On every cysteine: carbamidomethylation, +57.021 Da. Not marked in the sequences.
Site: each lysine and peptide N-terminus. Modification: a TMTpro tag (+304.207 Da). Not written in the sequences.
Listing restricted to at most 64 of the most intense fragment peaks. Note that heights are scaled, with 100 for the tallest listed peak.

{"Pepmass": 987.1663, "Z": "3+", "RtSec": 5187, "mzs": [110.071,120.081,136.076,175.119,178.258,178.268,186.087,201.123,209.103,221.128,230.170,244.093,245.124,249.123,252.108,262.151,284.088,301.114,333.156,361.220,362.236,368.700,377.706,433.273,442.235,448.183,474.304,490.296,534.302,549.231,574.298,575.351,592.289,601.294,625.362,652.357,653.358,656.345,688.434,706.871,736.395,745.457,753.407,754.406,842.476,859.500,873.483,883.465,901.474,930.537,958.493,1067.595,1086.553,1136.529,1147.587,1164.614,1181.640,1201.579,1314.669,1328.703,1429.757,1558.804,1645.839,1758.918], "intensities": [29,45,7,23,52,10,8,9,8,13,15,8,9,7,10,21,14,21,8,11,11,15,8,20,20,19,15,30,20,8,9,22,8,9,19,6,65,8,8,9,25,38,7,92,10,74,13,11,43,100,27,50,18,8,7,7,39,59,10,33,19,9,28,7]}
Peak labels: y(1) at 175.12 | y(2) at 262.15 | y(3) at 361.22 | y(4) at 474.30 | y(5) at 575.35 | y(6) at 688.43 | y(7) at 745.46 | y(8) at 859.50 | y(9) at 930.54 | y(10) at 1067.60 | y(10)²⁺ at 534.30 | y(11) at 1181.64 | y(12) at 1328.70 | y(13) at 1429.76 | y(14) at 1558.80 | y(15) at 1645.84 | y(16) at 1758.92 | b(1) at 362.24 | b(2) at 433.27 | b(3) at 490.30 | b(4) at 653.36 | b(5) at 754.41 | b(6) at 901.47 | b(7) at 958.49 | b(8) at 1086.55 | b(9) at 1201.58 | b(10) at 1314.67 | b(19)²⁺ at 1136.53 | y(2)-NH3 at 245.12 | y(8)-NH3 at 842.48 | y(11)-NH3 at 1164.61 | y(12)-NH3²⁺ at 656.35 | y(13)-NH3²⁺ at 706.87 | b(5)-H2O at 736.40 | b(6)-H2O at 883.47 | a(4) at 625.36 | a(6) at 873.48 | internal-GQ at 186.09 | internal-IS at 201.12 | internal-HA at 209.10 | internal-TF-CO at 221.13 | internal-QD at 244.09 | internal-TF at 249.12 | internal-NH at 252.11 | internal-GQD at 301.11 | internal-FGQ at 333.16 | internal-FGQD at 448.18 | imm(H) at 110.07 | imm(F) at 120.08 | imm(Y) at 136.08
Possible identities: {"GAGYTFGQDISETFNHANGLTLVSR": "firm"}
Formula: C124[13C]7H200N34[15N]2O42
Calculated monoisotopic mass: 2958.4796 Da
Precursor mass error: -0.9 ppm
Order taken from the database: none

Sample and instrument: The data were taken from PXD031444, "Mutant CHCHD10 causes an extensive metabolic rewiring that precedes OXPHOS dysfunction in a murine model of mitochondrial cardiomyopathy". The sample material stems from Mus musculus. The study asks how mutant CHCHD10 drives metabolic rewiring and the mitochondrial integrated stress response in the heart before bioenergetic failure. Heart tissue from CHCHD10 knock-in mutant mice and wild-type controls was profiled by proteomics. Experimental condition: material: heart. Cleavage enzyme: trypsin. MS/MS on Orbitrap Fusion Lumos, fragmentation by HCD.